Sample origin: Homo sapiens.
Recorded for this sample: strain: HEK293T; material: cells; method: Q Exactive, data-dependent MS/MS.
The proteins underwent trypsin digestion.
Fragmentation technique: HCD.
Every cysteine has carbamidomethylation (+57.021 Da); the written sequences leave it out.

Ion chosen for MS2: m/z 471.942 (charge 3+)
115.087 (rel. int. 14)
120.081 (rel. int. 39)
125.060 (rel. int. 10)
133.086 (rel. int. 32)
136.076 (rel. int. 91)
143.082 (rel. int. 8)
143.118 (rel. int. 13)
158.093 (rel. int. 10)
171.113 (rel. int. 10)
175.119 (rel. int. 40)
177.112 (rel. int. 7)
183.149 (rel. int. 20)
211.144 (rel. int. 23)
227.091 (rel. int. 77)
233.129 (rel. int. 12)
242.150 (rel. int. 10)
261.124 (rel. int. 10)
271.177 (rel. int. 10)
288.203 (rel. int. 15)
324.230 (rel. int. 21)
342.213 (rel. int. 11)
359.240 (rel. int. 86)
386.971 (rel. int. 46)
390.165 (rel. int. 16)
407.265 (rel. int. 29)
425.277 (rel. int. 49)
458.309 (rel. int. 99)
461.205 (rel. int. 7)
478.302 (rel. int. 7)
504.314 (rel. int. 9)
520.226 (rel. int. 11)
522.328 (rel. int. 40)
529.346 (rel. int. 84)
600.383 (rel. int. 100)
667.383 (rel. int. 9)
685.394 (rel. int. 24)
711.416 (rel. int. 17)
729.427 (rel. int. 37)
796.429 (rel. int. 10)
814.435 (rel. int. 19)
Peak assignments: 175.119: y_1; 288.203: y_2; 359.240: y_3; 458.309: y_4; 529.346: y_5; 600.383: y_6; 729.427: y_7; 211.144: b_2; 324.230: b_3; 425.277: b_4; 522.328: b_5; 685.394: b_6; 814.435: b_7; 158.093: y_1-NH3; 271.177: y_2-NH3; 342.213: y_3-NH3; 711.416: y_7-H2O; 407.265: b_4-H2O; 504.314: b_5-H2O; 667.383: b_6-H2O; 796.429: b_7-H2O; 183.149: a_2; 115.087: int. AA-CO; 143.082: int. AA; 143.118: int. AV-CO; 171.113: int. AV; 233.129: int. PY-CO; 242.150: int. AAV; 261.124: int. PY; 390.165: int. PYE; 461.205: int. PYEA; 136.076: imm(Y)
Shortlist:
1) PLLTPYEAAVALR - 99%
PTMs: none | Molecular formula: C66H108N16O18 | Monoisotopic mass: 1412.8028 Da | Matched intensity: 81% | Cleavages seen: 11 of 12 | Taxon: Homo sapiens | Order not shown by the fragments: P1-L2